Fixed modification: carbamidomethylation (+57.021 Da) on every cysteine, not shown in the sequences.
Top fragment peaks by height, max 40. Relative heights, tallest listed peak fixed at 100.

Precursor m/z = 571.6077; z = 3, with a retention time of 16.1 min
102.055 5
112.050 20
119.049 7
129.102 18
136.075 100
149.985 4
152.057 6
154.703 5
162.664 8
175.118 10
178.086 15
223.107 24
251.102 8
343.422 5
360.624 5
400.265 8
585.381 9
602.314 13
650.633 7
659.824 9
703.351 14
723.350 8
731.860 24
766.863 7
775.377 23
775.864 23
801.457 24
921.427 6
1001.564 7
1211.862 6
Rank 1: YSGSDSDSISEGKRPK
Conf.: confident, 99%
Modifications: none
Chemical formula: C70H113N21O29
Mass error: -0.0 ppm
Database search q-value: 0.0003
Precursor neutral mass: 1711.801 Da
Stretches of unproven order: S6-D7, S8-I9, S10-E11, G12-K13, R14-K16
Labelled peaks: {"immonium E": 102.055, "y_1-H2O+": 129.102, "immonium Y": 136.075, "a_2+": 223.107, "b_2+": 251.102, "y_3+": 400.265, "y_5+": 585.381, "y_11++": 602.314, "y_12++": 659.824, "y_13++": 703.351, "y_14-NH3++": 723.350, "y_14++": 731.860, "y_15-NH3++": 766.863, "y_15++": 775.377, "y_7+": 801.457, "y_9+": 1001.564}

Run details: Taxonomy: Homo sapiens. Enzyme: trypsin. Acquisition: HCD on Orbitrap Exploris 240.